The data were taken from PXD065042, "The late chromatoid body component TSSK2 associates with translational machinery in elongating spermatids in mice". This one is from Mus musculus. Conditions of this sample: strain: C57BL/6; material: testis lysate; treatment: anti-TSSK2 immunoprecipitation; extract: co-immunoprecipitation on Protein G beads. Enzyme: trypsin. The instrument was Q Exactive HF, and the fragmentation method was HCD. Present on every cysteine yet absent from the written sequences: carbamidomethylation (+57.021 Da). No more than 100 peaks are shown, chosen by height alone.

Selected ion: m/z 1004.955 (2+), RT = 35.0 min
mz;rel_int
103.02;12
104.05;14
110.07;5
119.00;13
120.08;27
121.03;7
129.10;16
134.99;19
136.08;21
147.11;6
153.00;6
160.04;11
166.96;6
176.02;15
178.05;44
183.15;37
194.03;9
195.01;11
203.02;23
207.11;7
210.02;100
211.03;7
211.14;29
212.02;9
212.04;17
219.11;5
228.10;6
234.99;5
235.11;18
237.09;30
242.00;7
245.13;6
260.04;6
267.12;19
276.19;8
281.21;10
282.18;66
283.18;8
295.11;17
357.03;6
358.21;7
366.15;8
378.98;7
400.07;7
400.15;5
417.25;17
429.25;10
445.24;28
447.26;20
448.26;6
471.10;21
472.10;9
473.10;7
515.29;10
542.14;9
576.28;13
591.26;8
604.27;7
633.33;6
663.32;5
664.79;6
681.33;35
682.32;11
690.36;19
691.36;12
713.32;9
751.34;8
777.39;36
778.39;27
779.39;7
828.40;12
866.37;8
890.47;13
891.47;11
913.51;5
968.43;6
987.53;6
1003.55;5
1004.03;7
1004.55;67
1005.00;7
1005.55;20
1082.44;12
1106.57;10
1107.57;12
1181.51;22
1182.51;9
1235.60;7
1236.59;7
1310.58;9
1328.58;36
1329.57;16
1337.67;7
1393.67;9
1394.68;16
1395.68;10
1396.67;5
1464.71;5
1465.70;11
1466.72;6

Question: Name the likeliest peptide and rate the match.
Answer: LSCKDFDSEVFPIAYMS
Confidence: confident, 99%

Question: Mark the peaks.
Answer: 237.09: y2 +MS, 400.15: y3 +Y, 681.33: y6 +PIA, 828.40: y7 +F, 604.27: b5, 751.34: b6 +F, 866.37: b7 +D, 1082.44: b9 +SE, 1181.51: b10 +V, 591.26: b10²⁺, 1328.58: b11 +F, 664.79: b11²⁺, 713.32: b12²⁺ +P, 663.32: y6-H2O, 1310.58: b11-H2O, 576.28: a5, 282.18: int(PIA), 358.21: int(FPI), 366.15: int(AYM), 429.25: int(FPIA), 445.24: int(PIAY), 104.05: imm(M), 120.08: imm(F), 136.08: imm(Y), 283.18: int(PIA) 13C, 682.32: y6 13C, 1182.51: b10 13C, 1329.57: b11 13C

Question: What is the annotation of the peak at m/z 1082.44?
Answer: Ion b9 is the peak at m/z 1082.44: the first 9 residues (LSCKDFDSE), charge 1+.

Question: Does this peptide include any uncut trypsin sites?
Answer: Yes; the enzyme missed 1, after K4.

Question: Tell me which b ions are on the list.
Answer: b5, b6, b7, b9, b10, b11 and b12.

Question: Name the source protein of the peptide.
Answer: Immunoglobulin heavy variable V15-2 (Ighv15-2, A0A0A6YX72), residues 39 to 55.